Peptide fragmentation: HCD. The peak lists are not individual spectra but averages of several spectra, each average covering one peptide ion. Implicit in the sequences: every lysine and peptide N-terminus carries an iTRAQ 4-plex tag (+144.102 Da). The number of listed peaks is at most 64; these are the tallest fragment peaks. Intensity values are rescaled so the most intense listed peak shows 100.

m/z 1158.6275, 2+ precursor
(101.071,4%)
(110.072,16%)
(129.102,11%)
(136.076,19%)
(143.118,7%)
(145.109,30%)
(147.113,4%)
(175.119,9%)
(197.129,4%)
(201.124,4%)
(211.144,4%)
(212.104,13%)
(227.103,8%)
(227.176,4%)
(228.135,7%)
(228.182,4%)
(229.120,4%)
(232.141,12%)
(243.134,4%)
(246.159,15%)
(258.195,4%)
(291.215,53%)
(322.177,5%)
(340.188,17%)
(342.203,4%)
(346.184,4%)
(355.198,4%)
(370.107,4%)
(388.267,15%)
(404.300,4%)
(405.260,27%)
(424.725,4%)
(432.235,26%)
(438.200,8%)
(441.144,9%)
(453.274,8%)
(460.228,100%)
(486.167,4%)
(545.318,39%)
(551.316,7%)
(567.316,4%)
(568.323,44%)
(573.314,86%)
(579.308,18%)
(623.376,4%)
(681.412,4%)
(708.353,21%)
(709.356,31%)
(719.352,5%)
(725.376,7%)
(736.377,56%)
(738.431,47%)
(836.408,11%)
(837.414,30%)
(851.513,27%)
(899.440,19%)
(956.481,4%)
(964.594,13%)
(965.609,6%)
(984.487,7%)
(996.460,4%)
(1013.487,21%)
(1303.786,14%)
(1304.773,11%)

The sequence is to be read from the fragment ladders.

The precursor has m/z 1158.6275 and charge 2+, which gives a neutral mass of 2315.240 Da.

y ions in order from the C-terminus, measured from water plus a proton (19.018):
y1 291.215: +272.197 = K(+144.10)
y2 405.260: +114.045 = N
y3 568.323: +163.063 = Y
y4 681.412: +113.089 = L/I
y5 738.431: +57.019 = G
y6 851.513: +113.082 = L/I
y7 964.594: +113.081 = L/I
y 1303.786: +339.192 = a gap (residues unknown)
Last y ion to MH+: 1012.46 = a gap (residues unknown)

b ladder as read from the N-terminus, with a proton (1.007) as the base:
b1 232.141: +231.134 = S with the terminal +144.10
b2 346.184: +114.043 = N
b3 460.228: +114.044 = N
b4 573.314: +113.086 = L/I
b5 736.377: +163.063 = Y
b6 899.440: +163.063 = Y
b7 1013.487: +114.047 = N

So far the sequence reads SNNLYYN[339.192]LLGLYNK, with masses in place of the unread parts. Leu and Ile weigh the same, so both are written L.

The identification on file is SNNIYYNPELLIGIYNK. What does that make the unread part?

PEL weighs 339.179, for the gap of 339.192.
Its calculated mass is 2315.241 Da, and the precursor gives 2315.240.

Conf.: high, 99%
Peaks accounted for: 136.076 (immonium Y) | 145.109 (intact tag) | 212.104 (internal NP) | 227.103 (internal PE) | 227.176 (internal LL) | 228.135 (internal NI) | 232.141 (b1+) | 243.134 (internal EL) | 291.215 (y1+) | 322.177 (internal PEL-H2O) | 340.188 (internal PEL) | 346.184 (b2+) | 405.260 (y2+) | 432.235 (a3+) | 453.274 (internal PELL) | 460.228 (b3+) | 545.318 (a4+) | 568.323 (y3+) | 573.314 (b4+) | 623.376 (internal PELLIG) | 681.412 (y4+) | 719.352 (b5-NH3+) | 736.377 (b5+) | 738.431 (y5+) | 851.513 (y6+) | 899.440 (b6+) | 964.594 (y7+) | 965.609 (y7+ 13C) | 996.460 (b7-NH3+) | 1013.487 (b7+) | 1303.786 (y10+) | 1304.773 (y10+ 13C)